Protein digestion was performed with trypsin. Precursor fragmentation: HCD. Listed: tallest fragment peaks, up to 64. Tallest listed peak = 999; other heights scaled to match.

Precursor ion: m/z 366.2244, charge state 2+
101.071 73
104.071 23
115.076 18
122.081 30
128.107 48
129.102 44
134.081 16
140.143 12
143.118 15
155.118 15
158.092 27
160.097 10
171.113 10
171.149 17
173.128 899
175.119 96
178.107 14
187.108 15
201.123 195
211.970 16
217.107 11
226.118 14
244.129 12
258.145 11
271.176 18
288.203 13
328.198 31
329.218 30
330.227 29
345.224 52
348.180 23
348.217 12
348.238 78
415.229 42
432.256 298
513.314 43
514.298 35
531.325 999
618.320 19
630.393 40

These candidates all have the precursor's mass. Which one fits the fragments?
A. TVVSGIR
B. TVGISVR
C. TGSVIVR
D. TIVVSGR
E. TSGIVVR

A fits best. Match counts for b and y ions: 7 for A, 5 for B, 2 for C, 2 for D and 2 for E.

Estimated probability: 0.99
Marked peaks:
* 175.119 = y1
* 288.203 = y2
* 345.224 = y3
* 432.256 = y4
* 531.325 = y5
* 630.393 = y6
* 201.123 = b2
* 158.092 = y1-NH3
* 271.176 = y2-NH3
* 328.198 = y3-NH3
* 415.229 = y4-NH3
* 513.314 = y5-H2O
* 514.298 = y5-NH3
* 173.128 = a2
* 143.118 = int(GI-CO)
* 171.113 = int(GI)
* 187.108 = int(VS)
* 226.118 = int(VSG-H2O)
* 244.129 = int(VSG)
* 258.145 = int(SGI)